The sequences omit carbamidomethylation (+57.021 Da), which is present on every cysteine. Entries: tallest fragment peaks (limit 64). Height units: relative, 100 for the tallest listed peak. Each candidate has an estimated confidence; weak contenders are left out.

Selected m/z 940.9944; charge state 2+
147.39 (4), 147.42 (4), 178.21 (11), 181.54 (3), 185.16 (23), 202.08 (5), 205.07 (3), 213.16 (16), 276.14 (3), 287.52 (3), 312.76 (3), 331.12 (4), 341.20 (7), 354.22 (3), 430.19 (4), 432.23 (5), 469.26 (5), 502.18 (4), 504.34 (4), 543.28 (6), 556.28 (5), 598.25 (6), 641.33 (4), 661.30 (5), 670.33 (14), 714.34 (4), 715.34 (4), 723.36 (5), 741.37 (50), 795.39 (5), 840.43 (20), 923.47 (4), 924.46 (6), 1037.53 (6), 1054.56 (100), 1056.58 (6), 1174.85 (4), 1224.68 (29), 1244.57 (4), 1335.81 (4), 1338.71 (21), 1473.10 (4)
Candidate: IVSNENGIITVANSQGHK (near certain, 99%)
PTMs: none; Elemental formula: C79H133N25O28; Mass error: -0.5 ppm; Intensity explained: 76%; Cleavages seen: 11 of 17; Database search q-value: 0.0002; Observed mass: 1879.974 Da
Fragment ions: {"185.16": "a(2)", "202.08": "int(SN)", "213.16": "b(2)", "341.20": "y(3)", "430.19": "int(VSNE)", "469.26": "y(4)", "543.28": "b(5)", "556.28": "y(5)", "670.33": "y(6)", "714.34": "b(7)", "723.36": "y(7)-H2O", "741.37": "y(7)", "840.43": "y(8)", "924.46": "y(9)-NH3", "1037.53": "y(10)-NH3", "1054.56": "y(10)", "1224.68": "y(12)", "1338.71": "y(13)"}

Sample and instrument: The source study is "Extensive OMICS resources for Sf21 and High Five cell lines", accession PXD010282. Organisms in this study: Spodoptera frugiperda and Trichoplusia ni. The proteins had been digested by trypsin. The software merged each recognised isotope cluster into one peak at charge 1.